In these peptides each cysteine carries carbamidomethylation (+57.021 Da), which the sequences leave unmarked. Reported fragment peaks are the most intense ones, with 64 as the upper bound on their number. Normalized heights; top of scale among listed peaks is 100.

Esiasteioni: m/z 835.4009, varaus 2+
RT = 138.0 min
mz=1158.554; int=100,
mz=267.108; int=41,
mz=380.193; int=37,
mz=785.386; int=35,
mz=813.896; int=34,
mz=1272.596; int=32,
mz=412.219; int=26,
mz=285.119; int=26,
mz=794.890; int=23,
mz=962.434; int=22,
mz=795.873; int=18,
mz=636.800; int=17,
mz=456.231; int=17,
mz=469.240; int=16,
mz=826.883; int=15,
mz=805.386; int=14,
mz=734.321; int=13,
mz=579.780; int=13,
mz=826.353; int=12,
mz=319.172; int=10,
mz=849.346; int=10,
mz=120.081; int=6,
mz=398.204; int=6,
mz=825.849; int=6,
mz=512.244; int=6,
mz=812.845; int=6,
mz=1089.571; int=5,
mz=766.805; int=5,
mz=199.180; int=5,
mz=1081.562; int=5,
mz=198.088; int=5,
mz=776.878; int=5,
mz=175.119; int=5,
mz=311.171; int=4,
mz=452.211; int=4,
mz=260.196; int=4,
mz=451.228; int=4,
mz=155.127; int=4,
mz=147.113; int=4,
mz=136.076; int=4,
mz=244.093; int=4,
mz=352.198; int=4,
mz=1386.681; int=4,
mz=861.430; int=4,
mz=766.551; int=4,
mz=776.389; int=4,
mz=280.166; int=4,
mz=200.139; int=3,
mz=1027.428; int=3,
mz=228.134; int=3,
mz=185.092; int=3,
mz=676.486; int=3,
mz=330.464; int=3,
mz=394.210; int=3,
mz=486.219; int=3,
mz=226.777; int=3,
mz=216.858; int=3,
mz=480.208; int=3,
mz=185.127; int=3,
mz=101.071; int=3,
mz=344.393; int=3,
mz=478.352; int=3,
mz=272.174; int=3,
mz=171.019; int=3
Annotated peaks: 136.076 -> immonium Y; 175.119 -> y_1+; 185.092 -> internal PS; 198.088 -> b_2+; 200.139 -> internal LN-CO; 228.134 -> internal LN; 267.108 -> b_3-H2O+; 285.119 -> b_3+; 311.171 -> internal NPV; 319.172 -> y_3+; 380.193 -> b_4-H2O+; 398.204 -> b_4+; 412.219 -> internal PSLN; 456.231 -> y_4+; 512.244 -> b_5+; 579.780 -> y_10++; 636.800 -> y_11++; 734.321 -> y_6+; 776.878 -> y_14-NH3++; 785.386 -> y_14++; 826.883 -> p-NH3++; 849.346 -> y_7+; 962.434 -> y_8+; 1158.554 -> y_10+; 1272.596 -> y_11+
Best match: [Carbamyl]-GPSLNPVLDYDHGSR
Confidence: almost certain, 99%
Other candidates: none close
Modified residues: carbamylation on the N-terminus; Monoisotopic mass: 1668.7856 Da; Precursor mass error: +1.0 ppm; Matched intensity: 66%; Cleavages seen: 11 of 14; Protein's organism: Homo sapiens

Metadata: Material from Homo sapiens was analysed. Recorded for this sample: material: cells; strain: 143B.TK- and its rho0 derivative (mixed); method: SILAC labelling, Q Exactive; silac mix: rho0 cells versus parental 143B.TK- cells. Cleaved with trypsin. These are HCD spectra.